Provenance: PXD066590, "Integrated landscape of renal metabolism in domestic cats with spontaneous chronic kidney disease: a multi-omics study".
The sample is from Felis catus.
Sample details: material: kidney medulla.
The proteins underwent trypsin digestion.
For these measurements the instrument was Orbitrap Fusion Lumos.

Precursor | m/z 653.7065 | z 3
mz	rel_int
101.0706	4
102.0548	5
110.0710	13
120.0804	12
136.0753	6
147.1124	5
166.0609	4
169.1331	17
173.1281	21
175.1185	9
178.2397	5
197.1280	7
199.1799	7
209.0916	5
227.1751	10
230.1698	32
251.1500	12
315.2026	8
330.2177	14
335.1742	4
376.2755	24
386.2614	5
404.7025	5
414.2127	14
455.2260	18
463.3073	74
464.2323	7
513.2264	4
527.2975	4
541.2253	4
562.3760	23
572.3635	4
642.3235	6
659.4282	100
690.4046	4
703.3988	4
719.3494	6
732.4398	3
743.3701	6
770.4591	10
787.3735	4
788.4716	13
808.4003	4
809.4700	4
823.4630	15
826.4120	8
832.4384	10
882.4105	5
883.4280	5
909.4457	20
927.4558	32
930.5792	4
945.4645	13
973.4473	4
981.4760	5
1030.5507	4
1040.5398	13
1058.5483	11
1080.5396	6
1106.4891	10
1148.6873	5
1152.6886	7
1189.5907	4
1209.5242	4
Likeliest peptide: IHYLDTTTLIEPVSK(tmt) 99%
PTMs: a TMT 6/10/11-plex tag on K15; Formula: C87[13C]4H148N19[15N]O27; Theoretical neutral mass: 1958.0927 Da; Bond coverage: 12 of 14; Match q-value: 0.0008; Protein match: Adapter molecule crk (CRK, A0ABI8AMH7); Protein positions: 175-189; Protein's organism: Felis catus
Ion assignments:
659.43	y4
463.31	y2
927.46	b8-H2O
230.17	tag ion
376.28	y1
562.38	y3
169.13	PV-CO internal
414.21	b3
330.22	y4++
788.47	y5
945.46	b8
110.07	immonium H
1040.54	b9-H2O
251.15	b2
1058.55	b9
770.46	y5-H2O
227.18	LI internal
826.41	b7-H2O
199.18	LI-CO internal
464.23	b8-H2O++
197.13	PV internal
642.32	b5
743.37	b6
136.08	immonium Y
102.05	immonium E
527.30	b4
1030.55	a9